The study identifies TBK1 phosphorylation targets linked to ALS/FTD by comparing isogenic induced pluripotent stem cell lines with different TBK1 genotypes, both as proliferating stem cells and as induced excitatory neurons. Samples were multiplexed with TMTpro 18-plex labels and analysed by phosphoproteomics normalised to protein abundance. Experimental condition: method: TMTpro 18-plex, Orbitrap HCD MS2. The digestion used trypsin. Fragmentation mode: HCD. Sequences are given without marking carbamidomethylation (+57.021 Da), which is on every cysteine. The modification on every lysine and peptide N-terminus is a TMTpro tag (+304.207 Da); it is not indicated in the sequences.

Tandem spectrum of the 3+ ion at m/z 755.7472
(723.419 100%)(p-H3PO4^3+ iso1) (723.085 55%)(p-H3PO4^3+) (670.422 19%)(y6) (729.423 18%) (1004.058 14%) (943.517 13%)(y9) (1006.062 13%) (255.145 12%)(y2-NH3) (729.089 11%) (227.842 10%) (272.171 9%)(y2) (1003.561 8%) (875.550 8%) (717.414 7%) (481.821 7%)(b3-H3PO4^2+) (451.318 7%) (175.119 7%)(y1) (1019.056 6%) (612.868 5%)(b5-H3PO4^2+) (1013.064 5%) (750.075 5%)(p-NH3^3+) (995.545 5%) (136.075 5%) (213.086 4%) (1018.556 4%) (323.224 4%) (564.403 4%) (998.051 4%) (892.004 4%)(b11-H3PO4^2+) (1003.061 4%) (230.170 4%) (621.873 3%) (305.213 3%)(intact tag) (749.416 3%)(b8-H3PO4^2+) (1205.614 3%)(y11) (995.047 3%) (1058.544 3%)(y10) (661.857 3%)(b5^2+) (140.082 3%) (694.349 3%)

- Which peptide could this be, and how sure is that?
  RKS[+79.9663]FDASDTLALPR
How sure: secure, 99%
Lower-ranked matches: n/a

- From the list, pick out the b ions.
  b5.

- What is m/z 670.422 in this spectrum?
  Ion: y6. m/z: 670.422. Corresponds to the last 6 residues (TLALPR), charge 1+.

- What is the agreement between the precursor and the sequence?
  The calculated m/z equals 755.7465; accordingly, the error equals +1.0 ppm.